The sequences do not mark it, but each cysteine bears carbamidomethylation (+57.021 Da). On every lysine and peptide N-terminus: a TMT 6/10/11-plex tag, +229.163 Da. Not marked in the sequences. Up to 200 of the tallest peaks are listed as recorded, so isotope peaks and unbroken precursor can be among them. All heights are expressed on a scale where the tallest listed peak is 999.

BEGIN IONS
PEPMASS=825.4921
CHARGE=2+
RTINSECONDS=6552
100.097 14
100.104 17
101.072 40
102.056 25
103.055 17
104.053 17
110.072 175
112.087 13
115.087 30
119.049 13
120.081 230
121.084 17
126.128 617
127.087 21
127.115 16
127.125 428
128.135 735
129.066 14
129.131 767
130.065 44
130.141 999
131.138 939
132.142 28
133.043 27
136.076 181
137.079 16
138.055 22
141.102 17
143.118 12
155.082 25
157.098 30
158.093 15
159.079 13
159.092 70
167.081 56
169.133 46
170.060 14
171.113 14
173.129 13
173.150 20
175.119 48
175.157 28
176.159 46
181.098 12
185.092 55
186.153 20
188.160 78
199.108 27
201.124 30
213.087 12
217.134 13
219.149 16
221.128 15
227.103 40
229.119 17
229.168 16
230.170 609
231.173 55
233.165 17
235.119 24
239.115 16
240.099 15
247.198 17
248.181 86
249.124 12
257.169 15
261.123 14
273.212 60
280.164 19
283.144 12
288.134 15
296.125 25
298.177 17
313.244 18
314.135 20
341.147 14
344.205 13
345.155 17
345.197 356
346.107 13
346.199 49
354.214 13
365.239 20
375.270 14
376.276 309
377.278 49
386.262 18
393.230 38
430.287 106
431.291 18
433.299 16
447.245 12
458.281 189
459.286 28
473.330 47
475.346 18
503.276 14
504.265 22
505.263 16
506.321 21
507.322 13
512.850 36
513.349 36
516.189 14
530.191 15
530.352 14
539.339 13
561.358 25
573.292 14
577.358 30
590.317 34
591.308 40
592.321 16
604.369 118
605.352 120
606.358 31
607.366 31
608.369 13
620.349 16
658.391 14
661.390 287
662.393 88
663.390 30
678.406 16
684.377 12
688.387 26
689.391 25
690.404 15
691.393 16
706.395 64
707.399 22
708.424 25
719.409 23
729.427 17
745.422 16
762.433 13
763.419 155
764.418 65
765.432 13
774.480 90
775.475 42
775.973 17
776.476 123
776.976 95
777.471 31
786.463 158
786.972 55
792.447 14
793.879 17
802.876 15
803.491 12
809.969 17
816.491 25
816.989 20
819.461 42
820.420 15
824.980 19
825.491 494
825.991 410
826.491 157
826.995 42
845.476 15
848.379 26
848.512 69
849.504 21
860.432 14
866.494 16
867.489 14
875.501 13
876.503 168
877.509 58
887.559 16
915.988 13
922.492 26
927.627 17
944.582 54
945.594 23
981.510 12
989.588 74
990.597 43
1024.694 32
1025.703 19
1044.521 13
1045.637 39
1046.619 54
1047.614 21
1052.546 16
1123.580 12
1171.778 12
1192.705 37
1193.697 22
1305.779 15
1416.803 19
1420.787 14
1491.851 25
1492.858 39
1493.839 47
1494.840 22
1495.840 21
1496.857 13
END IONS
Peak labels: imm M = 104.053; imm F = 120.081; imm F iso1 = 121.084; tag reporter = 126.128; internal GP-CO = 127.087; tag reporter = 127.125; tag reporter = 128.135; tag reporter = 129.131; tag reporter = 130.141; tag reporter = 131.138; tag reporter iso1 = 132.142; internal GL-CO = 143.118; internal GP = 155.082; internal GL = 171.113; internal FT-CO = 221.128; tag ion = 230.170; tag ion iso1 = 231.173; internal FT = 249.124; b1 = 345.197; b1 iso1 = 346.199; y1 = 376.276; y1 iso1 = 377.278; a2 = 430.287; a2 iso1 = 431.291; b2 = 458.281; b2 iso1 = 459.286; a3 = 577.358; y3 = 604.369; b3 = 605.352; b3 iso1 = 606.358; y4 = 661.390; y4 iso1 = 662.393; a4 = 678.406; b4-H2O = 688.387; b4 = 706.395; b4 iso1 = 707.399; b5 = 763.419; b5 iso1 = 764.418; y5 = 774.480; precursor-H2O++ = 816.491; precursor-H2O++ iso1 = 816.989; precursor++ = 825.491; precursor++ iso1 = 825.991; precursor++ iso2 = 826.491; precursor++ iso3 = 826.995; a6 = 848.512; b6 = 876.503; b6 iso1 = 877.509; y6 = 887.559; y7 = 944.582; y7 iso1 = 945.594; b7 = 989.588; b7 iso1 = 990.597; y8 = 1045.637; b8 = 1046.619; b8 iso1 = 1047.614; y9 = 1192.705; y10 = 1305.779
Proposed peptide: DIFTGLIGPMK
Assignment confidence: 0.99
Modifications: only the fixed ones; Elemental formula: C71[13C]8H130N14[15N]2O19S; Mass error: +4.2 ppm; Matched intensity: 71%; Observed mass: 1648.970 Da

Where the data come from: Sampled organism(s): Canis lupus familiaris. Recorded for this sample: material: blood plasma. The sample was digested using trypsin. The mass spectrometer used for acquisition was Q Exactive Plus.